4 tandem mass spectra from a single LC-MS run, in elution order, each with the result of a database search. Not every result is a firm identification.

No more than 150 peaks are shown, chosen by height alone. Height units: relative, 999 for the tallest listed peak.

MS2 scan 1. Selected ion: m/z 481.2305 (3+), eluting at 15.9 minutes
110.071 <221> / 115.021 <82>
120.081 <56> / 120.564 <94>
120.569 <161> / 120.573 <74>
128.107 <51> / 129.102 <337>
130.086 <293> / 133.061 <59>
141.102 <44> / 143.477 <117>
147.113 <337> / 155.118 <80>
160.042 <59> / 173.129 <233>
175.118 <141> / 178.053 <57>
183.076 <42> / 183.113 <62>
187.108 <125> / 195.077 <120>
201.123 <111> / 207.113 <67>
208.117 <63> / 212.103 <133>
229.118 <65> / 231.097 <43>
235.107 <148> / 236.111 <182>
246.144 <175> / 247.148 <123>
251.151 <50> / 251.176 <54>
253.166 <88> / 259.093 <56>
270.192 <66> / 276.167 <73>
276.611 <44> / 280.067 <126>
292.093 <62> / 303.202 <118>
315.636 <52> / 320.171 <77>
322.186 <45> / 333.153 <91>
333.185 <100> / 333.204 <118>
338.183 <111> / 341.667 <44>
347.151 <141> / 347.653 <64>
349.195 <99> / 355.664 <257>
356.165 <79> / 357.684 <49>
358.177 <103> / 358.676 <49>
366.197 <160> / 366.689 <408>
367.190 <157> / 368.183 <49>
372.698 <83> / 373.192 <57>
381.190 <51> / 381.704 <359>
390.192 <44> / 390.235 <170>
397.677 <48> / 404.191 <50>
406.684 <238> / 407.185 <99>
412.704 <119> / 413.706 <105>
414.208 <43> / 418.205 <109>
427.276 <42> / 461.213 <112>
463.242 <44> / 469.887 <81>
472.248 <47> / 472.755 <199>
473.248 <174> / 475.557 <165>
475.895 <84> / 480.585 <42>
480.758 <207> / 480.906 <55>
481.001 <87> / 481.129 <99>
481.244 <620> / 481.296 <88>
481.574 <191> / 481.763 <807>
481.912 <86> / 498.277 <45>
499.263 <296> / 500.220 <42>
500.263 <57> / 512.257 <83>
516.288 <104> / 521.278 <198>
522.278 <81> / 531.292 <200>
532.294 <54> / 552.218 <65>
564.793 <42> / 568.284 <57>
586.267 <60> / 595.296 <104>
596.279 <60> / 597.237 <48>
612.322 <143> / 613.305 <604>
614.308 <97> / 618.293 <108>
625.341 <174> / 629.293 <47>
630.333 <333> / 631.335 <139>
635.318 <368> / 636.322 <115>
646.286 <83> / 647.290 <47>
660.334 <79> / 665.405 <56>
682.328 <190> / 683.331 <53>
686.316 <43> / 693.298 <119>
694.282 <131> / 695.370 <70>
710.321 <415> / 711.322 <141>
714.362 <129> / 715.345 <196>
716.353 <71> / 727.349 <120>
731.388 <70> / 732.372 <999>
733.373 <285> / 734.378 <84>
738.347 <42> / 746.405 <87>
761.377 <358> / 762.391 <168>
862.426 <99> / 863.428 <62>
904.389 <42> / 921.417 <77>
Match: IRNDNN[-17.0265]PNMSGVK, weak
Measured neutral mass: 1440.670 Da
Fragment annotation: 129.10 -> y1-H2O | 130.09 -> y1-NH3 | 147.11 -> y1 | 187.11 -> y4-NH3++ | 195.08 -> internal-N[-17.0265]P | 212.10 -> internal-PN | 253.17 -> b2-NH3 | 270.19 -> b2 | 303.20 -> y3 | 347.15 -> b6-NH3++ | 347.65 -> b6-NH3++ 13C | 355.66 -> b6++ | 356.17 -> b6++ 13C | 357.68 -> y7-H2O++ | 358.18 -> y7-NH3++ | 358.68 -> y7-NH3++ 13C | 366.69 -> y7++ | 367.19 -> y7++ 13C | 390.24 -> y4 | 404.19 -> b7++ | 406.68 -> y8-NH3++ | 407.19 -> y8-NH3++ 13C | 461.21 -> b8++ | 475.56 -> precursor-NH3+++ | 475.90 -> precursor-NH3+++ 13C | 499.26 -> b4 | 500.22 -> internal-RNDN | 500.26 -> b4 13C | 521.28 -> y5 | 522.28 -> y5 13C | 586.27 -> internal-PNMSGV | 595.30 -> b5-H2O | 596.28 -> b5-NH3 | 613.31 -> b5 | 614.31 -> b5 13C | 618.29 -> y6-NH3 | 635.32 -> y6 | 636.32 -> y6 13C | 682.33 -> a6 | 683.33 -> a6 13C | 693.30 -> b6-NH3 | 710.32 -> b6 | 711.32 -> b6 13C | 714.36 -> y7-H2O | 715.35 -> y7-NH3 | 716.35 -> y7-NH3 13C | 732.37 -> y7 | 733.37 -> y7 13C | 734.38 -> y7 13C2 | 904.39 -> b8-NH3 | 921.42 -> b8

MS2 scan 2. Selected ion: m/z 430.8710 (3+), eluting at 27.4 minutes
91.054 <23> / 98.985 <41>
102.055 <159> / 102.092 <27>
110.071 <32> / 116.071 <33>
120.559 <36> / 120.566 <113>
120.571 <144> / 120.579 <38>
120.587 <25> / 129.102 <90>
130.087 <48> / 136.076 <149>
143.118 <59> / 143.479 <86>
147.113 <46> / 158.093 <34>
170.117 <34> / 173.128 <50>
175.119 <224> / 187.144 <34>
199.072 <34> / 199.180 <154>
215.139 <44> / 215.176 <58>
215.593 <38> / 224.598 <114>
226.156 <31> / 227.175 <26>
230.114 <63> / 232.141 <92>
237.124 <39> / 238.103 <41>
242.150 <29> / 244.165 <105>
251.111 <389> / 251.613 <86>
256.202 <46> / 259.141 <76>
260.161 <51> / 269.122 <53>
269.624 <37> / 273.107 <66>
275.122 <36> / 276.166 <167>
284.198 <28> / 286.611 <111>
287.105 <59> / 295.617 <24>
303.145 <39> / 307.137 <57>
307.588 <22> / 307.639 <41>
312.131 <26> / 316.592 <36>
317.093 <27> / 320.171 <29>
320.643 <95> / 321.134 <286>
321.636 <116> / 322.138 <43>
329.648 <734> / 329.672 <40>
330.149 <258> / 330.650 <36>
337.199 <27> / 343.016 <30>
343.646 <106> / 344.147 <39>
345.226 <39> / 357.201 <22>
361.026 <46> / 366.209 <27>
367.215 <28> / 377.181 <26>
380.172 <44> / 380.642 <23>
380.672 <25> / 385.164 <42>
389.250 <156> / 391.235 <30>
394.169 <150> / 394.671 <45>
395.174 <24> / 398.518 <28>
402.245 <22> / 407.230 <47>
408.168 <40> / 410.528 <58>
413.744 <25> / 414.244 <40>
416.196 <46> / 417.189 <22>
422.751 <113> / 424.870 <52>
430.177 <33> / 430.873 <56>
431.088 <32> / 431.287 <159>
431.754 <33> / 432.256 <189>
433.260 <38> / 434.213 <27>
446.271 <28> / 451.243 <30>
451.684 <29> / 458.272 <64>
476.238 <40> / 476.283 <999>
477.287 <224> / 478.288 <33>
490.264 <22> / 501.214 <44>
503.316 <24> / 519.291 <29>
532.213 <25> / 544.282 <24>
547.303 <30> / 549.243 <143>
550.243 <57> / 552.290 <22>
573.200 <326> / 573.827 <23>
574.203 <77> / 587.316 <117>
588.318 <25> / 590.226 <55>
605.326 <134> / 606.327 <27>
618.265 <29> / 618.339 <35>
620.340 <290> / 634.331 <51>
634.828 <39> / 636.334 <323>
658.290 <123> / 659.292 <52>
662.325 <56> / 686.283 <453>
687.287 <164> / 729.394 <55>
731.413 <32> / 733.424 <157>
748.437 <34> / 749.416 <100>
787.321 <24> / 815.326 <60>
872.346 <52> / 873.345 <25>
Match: YRNDLESLTR with an aluminium ion in place of three protons (+23.958 Da); the site is not settled, strong
Measured neutral mass: 1289.591 Da
Fragment annotation: 102.06 -> immonium E | 136.08 -> immonium Y | 158.09 -> y1-NH3 | 175.12 -> y1 | 259.14 -> y2-NH3 | 276.17 -> y2 | 287.11 -> b4++ | 303.15 -> b2-NH3 | 320.17 -> b2 | 343.65 -> b5++ | 344.15 -> b5++ 13C | 389.25 -> y3 | 408.17 -> b6++ | 417.19 -> b3-NH3 | 424.87 -> precursor-H2O+++ | 430.87 -> precursor+++ | 434.21 -> b3 | 451.68 -> b7++ | 458.27 -> y4-H2O | 476.28 -> y4 | 477.29 -> y4 13C | 478.29 -> y4 13C2 | 573.20 -> b4 | 574.20 -> b4 13C | 587.32 -> y5-H2O | 588.32 -> y5-H2O 13C | 605.33 -> y5 | 606.33 -> y5 13C | 658.29 -> a5 | 659.29 -> a5 13C | 686.28 -> b5 | 687.29 -> b5 13C | 815.33 -> b6

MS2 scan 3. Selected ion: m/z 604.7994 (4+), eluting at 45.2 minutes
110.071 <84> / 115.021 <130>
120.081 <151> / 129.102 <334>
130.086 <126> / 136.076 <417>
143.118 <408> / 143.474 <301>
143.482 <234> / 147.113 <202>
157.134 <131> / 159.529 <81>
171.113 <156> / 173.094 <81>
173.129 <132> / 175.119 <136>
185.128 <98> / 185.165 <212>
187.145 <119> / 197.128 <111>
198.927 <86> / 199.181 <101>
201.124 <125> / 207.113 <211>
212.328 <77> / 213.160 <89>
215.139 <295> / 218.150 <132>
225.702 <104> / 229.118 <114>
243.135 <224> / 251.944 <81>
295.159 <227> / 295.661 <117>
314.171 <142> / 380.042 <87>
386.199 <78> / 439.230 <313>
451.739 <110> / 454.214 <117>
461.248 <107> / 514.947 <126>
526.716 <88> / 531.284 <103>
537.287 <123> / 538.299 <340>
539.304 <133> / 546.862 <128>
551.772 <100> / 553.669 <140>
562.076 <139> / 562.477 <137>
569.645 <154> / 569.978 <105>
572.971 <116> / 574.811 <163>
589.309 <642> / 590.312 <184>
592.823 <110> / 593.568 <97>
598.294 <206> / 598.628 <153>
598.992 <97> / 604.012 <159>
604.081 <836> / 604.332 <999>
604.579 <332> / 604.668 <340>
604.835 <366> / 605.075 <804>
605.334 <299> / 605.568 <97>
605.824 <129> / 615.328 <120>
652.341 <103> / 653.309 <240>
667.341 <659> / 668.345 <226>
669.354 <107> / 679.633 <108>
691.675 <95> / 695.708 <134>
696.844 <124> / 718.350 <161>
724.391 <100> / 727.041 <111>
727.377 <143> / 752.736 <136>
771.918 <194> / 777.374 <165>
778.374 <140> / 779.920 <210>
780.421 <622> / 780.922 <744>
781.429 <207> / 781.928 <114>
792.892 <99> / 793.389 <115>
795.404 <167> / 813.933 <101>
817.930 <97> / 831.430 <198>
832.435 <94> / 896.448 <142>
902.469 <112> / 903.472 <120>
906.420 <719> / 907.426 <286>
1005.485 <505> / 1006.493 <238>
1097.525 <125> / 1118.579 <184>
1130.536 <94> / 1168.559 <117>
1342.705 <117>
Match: KYELDQEVIEASNTQEVTYR picked at isotope +1, very strong
Elemental formula: C104H163N27O39
Share of listed intensity explained: 23%
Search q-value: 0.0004
Measured neutral mass: 2415.168 Da (M+1 peak)
Order not shown by the fragments: K1-Q6, S12-N13, T18-Y19
Fragment annotation: 136.08 -> immonium Y | 175.12 -> y1 | 314.17 -> internal-IEA | 439.23 -> y3 | 538.30 -> y4 | 539.30 -> y4 13C | 667.34 -> y5 | 668.35 -> y5 13C | 669.35 -> y5 13C2 | 696.84 -> y12-H2O++ | 777.37 -> b6 | 778.37 -> b6 13C | 795.40 -> y6 | 896.45 -> y7 | 906.42 -> b7 | 907.43 -> b7 13C | 1005.49 -> b8 | 1006.49 -> b8 13C | 1097.53 -> y9 | 1118.58 -> b9 | 1168.56 -> y10

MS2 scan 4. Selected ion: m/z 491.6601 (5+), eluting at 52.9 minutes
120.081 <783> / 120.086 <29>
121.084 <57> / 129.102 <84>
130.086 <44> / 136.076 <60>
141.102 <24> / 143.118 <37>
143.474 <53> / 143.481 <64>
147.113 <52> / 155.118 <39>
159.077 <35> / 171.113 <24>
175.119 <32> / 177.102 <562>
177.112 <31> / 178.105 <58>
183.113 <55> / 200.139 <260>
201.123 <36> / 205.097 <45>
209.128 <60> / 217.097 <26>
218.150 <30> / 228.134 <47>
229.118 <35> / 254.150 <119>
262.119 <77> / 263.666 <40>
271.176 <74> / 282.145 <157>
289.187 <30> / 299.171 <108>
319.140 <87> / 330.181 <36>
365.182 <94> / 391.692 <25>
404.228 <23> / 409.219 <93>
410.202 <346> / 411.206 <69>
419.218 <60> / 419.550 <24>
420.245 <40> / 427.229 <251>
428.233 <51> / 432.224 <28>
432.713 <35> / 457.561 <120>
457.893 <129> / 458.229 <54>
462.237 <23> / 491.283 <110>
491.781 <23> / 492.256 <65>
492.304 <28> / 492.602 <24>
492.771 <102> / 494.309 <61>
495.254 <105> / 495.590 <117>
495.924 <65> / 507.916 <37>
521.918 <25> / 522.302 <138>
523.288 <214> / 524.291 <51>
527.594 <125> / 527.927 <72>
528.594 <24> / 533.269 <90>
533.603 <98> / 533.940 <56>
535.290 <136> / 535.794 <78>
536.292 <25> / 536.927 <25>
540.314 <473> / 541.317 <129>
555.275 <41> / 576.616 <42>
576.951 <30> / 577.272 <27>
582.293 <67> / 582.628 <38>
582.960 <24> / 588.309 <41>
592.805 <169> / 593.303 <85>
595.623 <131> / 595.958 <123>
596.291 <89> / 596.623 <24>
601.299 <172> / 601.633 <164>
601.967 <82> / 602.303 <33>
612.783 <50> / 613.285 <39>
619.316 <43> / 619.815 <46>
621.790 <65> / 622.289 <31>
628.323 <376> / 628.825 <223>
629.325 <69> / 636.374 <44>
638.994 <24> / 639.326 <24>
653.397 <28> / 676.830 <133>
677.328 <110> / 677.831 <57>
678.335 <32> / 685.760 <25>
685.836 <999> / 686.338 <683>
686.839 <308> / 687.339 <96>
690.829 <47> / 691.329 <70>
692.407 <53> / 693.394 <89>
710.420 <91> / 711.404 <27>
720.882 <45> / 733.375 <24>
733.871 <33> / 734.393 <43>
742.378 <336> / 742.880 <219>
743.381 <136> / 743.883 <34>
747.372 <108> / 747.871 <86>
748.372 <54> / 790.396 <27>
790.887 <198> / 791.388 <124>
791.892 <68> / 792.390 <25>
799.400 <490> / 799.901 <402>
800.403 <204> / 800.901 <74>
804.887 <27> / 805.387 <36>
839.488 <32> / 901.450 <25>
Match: [+57.0215]-QLQLLGFNIDADTEKREHAAK, very weak
Measured neutral mass: 2453.264 Da
Fragment annotation: 120.08 -> immonium F | 121.08 -> immonium F 13C | 129.10 -> y1-H2O | 130.09 -> y1-NH3 | 143.12 -> internal-LG-CO | 147.11 -> y1 | 171.11 -> internal-LG | 177.10 -> internal-GF-CO | 178.11 -> internal-GF-CO 13C | 200.14 -> y2-H2O | 201.12 -> y2-NH3 | 205.10 -> internal-GF | 218.15 -> y2 | 228.13 -> internal-NI | 229.12 -> internal-ID | 262.12 -> internal-FN | 271.18 -> a2 | 282.15 -> b2-NH3 | 289.19 -> y3 | 299.17 -> b2 | 319.14 -> internal-GFN | 409.22 -> b3-H2O | 410.20 -> b3-NH3 | 411.21 -> b3-NH3 13C | 419.22 -> y11+++ | 419.55 -> y11+++ 13C | 420.25 -> y7++ | 427.23 -> b3 | 428.23 -> b3 13C | 432.22 -> internal-LGFN | 457.56 -> y12+++ | 457.89 -> y12+++ 13C | 458.23 -> y12+++ 13C2 | 495.25 -> y13+++ | 495.59 -> y13+++ 13C | 495.92 -> y13+++ 13C2 | 522.30 -> b4-H2O | 523.29 -> b4-NH3 | 524.29 -> b4-NH3 13C | 533.27 -> y14+++ | 533.60 -> y14+++ 13C | 533.94 -> y14+++ 13C2 | 535.29 -> y9++ | 535.79 -> y9++ 13C | 536.29 -> y9++ 13C2 | 540.31 -> b4 | 541.32 -> b4 13C | 582.29 -> y15+++ | 582.63 -> y15+++ 13C | 582.96 -> y15+++ 13C2 | 592.81 -> y10++ | 593.30 -> y10++ 13C | 601.30 -> y16+++ | 601.63 -> y16+++ 13C | 601.97 -> y16+++ 13C2 | 602.30 -> y16+++ 13C3 | 619.32 -> y11-H2O++ | 619.82 -> y11-NH3++ | 628.32 -> y11++ | 628.83 -> y11++ 13C | 629.33 -> y11++ 13C2 | 636.37 -> b5-NH3 | 638.99 -> y17+++ | 639.33 -> y17+++ 13C | 653.40 -> b5 | 676.83 -> y12-H2O++ | 677.33 -> y12-H2O++ 13C | 677.83 -> y12-H2O++ 13C2 | 678.34 -> y12-H2O++ 13C3 | 685.84 -> y12++ | 686.34 -> y12++ 13C | 686.84 -> y12++ 13C2 | 687.34 -> y12++ 13C3 | 692.41 -> b6-H2O | 693.39 -> b6-NH3 | 710.42 -> b6 | 733.38 -> y13-H2O++ | 733.87 -> y13-NH3++ | 742.38 -> y13++ | 742.88 -> y13++ 13C | 743.38 -> y13++ 13C2 | 743.88 -> y13++ 13C3 | 790.40 -> y14-H2O++ | 790.89 -> y14-NH3++ | 791.39 -> y14-NH3++ 13C | 791.89 -> y14-NH3++ 13C2 | 792.39 -> y14-NH3++ 13C3 | 799.40 -> y14++ | 799.90 -> y14++ 13C | 800.40 -> y14++ 13C2 | 800.90 -> y14++ 13C3 | 839.49 -> y7 | 901.45 -> y16++

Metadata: The material is from Caenorhabditis elegans. Recombinant proteins cross-linked with 0.5 mM BS3, cross-linked bands excised from SDS-PAGE, in-gel trypsin digest; Vanquish Neo with 50 cm µPAC Neo column, 60 min gradient; Orbitrap Ascend DDA, stepped HCD. Experimental condition: treatment: BS3 cross-linking; dose: 0.5 mM BS3; extract: in-gel trypsin digest of cross-linked bands. The digesting enzyme was trypsin. Recorded on Orbitrap Ascend.